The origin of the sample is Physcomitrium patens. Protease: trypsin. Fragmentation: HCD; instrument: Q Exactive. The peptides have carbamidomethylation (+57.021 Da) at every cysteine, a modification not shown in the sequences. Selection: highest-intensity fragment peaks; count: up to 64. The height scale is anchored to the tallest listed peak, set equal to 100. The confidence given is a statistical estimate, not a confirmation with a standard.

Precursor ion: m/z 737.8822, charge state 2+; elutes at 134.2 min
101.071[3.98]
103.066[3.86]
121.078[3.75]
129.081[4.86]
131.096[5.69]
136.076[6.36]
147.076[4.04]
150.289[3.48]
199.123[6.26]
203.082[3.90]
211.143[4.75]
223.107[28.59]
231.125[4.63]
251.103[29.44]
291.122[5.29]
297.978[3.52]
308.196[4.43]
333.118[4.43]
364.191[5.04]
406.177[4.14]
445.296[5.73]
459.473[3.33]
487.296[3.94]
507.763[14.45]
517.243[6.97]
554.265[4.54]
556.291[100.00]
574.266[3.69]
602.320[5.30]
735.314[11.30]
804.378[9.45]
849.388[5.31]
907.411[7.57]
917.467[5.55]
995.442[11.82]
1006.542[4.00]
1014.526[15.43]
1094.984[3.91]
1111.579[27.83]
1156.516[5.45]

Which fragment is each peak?
487.296 y4, 602.320 y5 +D, 804.378 y7 +SD, 917.467 y8 +L, 1014.526 y9 +P, 507.763 y9^2, 1111.579 y10 +P, 556.291 y10^2, 251.103 b2 +SY, 364.191 b3 +L, 223.107 a2, 211.143 internal LP, 308.196 internal LPP, 101.071 imm. Q, 136.076 imm. Y

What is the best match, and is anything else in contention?
SYLPPLSDDQIAR [high, 99%]